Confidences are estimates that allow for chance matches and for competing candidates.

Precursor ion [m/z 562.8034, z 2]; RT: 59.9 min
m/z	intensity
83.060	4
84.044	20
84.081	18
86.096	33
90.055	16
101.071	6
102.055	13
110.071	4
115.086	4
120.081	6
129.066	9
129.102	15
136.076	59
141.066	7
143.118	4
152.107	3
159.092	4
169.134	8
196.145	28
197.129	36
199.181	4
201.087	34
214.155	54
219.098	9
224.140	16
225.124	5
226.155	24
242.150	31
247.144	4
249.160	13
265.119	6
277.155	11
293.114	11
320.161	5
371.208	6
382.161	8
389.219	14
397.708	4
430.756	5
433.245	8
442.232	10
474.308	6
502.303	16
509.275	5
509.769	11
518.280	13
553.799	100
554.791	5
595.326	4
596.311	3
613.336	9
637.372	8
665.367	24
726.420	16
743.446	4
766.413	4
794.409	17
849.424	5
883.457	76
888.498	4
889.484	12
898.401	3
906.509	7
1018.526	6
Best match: QLPKYLYEA
Posterior probability: 99%
Close rivals: none close
Error: +0.8 ppm; Intensity explained: 78%; Protein match: Probable ATP-dependent RNA helicase DHX40 (DHX40, Q8IX18); Organism: Homo sapiens; Measured neutral mass: 1123.592 Da
Marked peaks:
553.799,prec-H2O^2
883.457,y7
136.076,Imm-Y
214.155,a2
201.087,y2-H2O
86.096,Imm-L/I
242.150,b2
226.155,PK internal
665.367,PKYLY internal
84.044,Imm-E-H2O
84.081,Imm-K-NH3
794.409,PKYLYE internal
726.420,b6-NH3
90.055,y1
502.303,LPKY internal
224.140,b2-H2O
389.219,PKY internal
249.160,YL-CO internal
102.055,Imm-E
518.280,b8^2
889.484,b7-NH3
509.769,b8-NH3^2
293.114,YE internal
277.155,YL internal
442.232,y7^2
219.098,y2
613.336,b5-NH3
382.161,y3
906.509,b7
101.071,a1
265.119,YE-CO internal
1018.526,b8-NH3
225.124,b2-NH3
509.275,b8-H2O^2
888.498,b7-H2O
743.446,b6

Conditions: Taxon: Homo sapiens. Protease treatment was omitted before the peptides were measured. The fragmentation method was HCD, and the measurements were made on Orbitrap Fusion.